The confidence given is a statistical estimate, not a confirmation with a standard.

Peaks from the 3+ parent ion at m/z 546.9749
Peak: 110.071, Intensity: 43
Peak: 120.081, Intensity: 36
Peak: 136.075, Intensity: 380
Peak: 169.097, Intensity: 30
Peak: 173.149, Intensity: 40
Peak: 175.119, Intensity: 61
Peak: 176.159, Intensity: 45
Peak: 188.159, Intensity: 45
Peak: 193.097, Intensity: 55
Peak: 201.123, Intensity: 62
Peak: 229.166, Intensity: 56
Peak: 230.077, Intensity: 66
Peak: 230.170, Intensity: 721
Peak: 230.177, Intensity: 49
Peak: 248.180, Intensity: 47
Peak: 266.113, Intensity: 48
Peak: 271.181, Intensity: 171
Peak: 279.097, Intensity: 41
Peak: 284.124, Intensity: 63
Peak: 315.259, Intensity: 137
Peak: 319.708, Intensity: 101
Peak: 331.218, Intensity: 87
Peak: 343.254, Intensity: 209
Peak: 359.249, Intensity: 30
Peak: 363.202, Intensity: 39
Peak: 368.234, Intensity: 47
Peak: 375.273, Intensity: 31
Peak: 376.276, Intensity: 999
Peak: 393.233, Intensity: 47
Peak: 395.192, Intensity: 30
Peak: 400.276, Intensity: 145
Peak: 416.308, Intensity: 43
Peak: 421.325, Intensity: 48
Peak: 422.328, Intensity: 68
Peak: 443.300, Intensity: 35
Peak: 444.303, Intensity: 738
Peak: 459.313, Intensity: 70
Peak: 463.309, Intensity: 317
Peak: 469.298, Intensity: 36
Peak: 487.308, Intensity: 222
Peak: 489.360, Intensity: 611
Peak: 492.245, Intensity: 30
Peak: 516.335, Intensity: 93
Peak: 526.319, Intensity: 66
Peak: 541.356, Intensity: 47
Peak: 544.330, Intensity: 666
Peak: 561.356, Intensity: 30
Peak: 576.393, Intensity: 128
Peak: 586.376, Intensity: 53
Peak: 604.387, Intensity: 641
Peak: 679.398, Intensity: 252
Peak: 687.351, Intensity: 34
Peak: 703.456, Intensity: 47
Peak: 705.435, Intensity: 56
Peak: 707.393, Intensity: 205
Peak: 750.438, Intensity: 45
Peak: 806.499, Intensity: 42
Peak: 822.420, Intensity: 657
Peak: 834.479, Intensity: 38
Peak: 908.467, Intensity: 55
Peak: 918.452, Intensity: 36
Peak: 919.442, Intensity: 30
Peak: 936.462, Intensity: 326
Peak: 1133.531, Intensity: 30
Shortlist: {"[+229.1629]-IGSGYDNVDIK[+229.1629]": 0.99}
Mods: a TMT 6/10/11-plex tag on the N-terminus and a TMT 6/10/11-plex tag on K11
Chemical formula: C67[13C]8H121N15[15N]2O23
Monoisotopic mass: 1637.9030 Da
Error: -0.1 ppm
Explained intensity: 70%
Cleavages seen: 10 of 10
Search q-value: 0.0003
Protein match: C-terminal-binding protein 2 (CTBP2, A0A8D1ZZ14)
Species: Sus scrofa
Marked peaks:
Peak: 110.071, Intensity: 43 [?]
Peak: 120.081, Intensity: 36 [?]
Peak: 136.075, Intensity: 380 [immonium Y]
Peak: 169.097, Intensity: 30 [?]
Peak: 173.149, Intensity: 40 [?]
Peak: 175.119, Intensity: 61 [?]
Peak: 176.159, Intensity: 45 [?]
Peak: 188.159, Intensity: 45 [?]
Peak: 193.097, Intensity: 55 [?]
Peak: 201.123, Intensity: 62 [?]
Peak: 229.166, Intensity: 56 [?]
Peak: 230.077, Intensity: 66 [internal-DN]
Peak: 230.170, Intensity: 721 [cleaved tag]
Peak: 230.177, Intensity: 49 [?]
Peak: 248.180, Intensity: 47 [?]
Peak: 266.113, Intensity: 48 [?]
Peak: 271.181, Intensity: 171 [?]
Peak: 279.097, Intensity: 41 [internal-YD]
Peak: 284.124, Intensity: 63 [?]
Peak: 315.259, Intensity: 137 [a1]
Peak: 319.708, Intensity: 101 [?]
Peak: 331.218, Intensity: 87 [?]
Peak: 343.254, Intensity: 209 [b1]
Peak: 359.249, Intensity: 30 [y1-NH3]
Peak: 363.202, Intensity: 39 [?]
Peak: 368.234, Intensity: 47 [?]
Peak: 375.273, Intensity: 31 [?]
Peak: 376.276, Intensity: 999 [y1]
Peak: 393.233, Intensity: 47 [?]
Peak: 395.192, Intensity: 30 [?]
Peak: 400.276, Intensity: 145 [b2]
Peak: 416.308, Intensity: 43 [?]
Peak: 421.325, Intensity: 48 [?]
Peak: 422.328, Intensity: 68 [?]
Peak: 443.300, Intensity: 35 [?]
Peak: 444.303, Intensity: 738 [?]
Peak: 459.313, Intensity: 70 [a3]
Peak: 463.309, Intensity: 317 [?]
Peak: 469.298, Intensity: 36 [b3-H2O]
Peak: 487.308, Intensity: 222 [b3]
Peak: 489.360, Intensity: 611 [y2]
Peak: 492.245, Intensity: 30 [?]
Peak: 516.335, Intensity: 93 [a4]
Peak: 526.319, Intensity: 66 [b4-H2O]
Peak: 541.356, Intensity: 47 [?]
Peak: 544.330, Intensity: 666 [b4]
Peak: 561.356, Intensity: 30 [?]
Peak: 576.393, Intensity: 128 [?]
Peak: 586.376, Intensity: 53 [y3-H2O]
Peak: 604.387, Intensity: 641 [y3]
Peak: 679.398, Intensity: 252 [a5]
Peak: 687.351, Intensity: 34 [?]
Peak: 703.456, Intensity: 47 [y4]
Peak: 705.435, Intensity: 56 [?]
Peak: 707.393, Intensity: 205 [b5]
Peak: 750.438, Intensity: 45 [?]
Peak: 806.499, Intensity: 42 [?]
Peak: 822.420, Intensity: 657 [b6]
Peak: 834.479, Intensity: 38 [?]
Peak: 908.467, Intensity: 55 [a7]
Peak: 918.452, Intensity: 36 [b7-H2O]
Peak: 919.442, Intensity: 30 [b7-NH3]
Peak: 936.462, Intensity: 326 [b7]
Peak: 1133.531, Intensity: 30 [b9-NH3]

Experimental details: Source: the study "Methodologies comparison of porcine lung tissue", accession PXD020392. Organism: Sus scrofa domesticus. Experimental condition: material: lung tissue; tmt mix: control and hydrogen sulfide inhalation lung samples; fraction: fraction 4. Protein cleavage by trypsin. Spectra were recorded on Orbitrap Fusion Lumos using HCD fragmentation.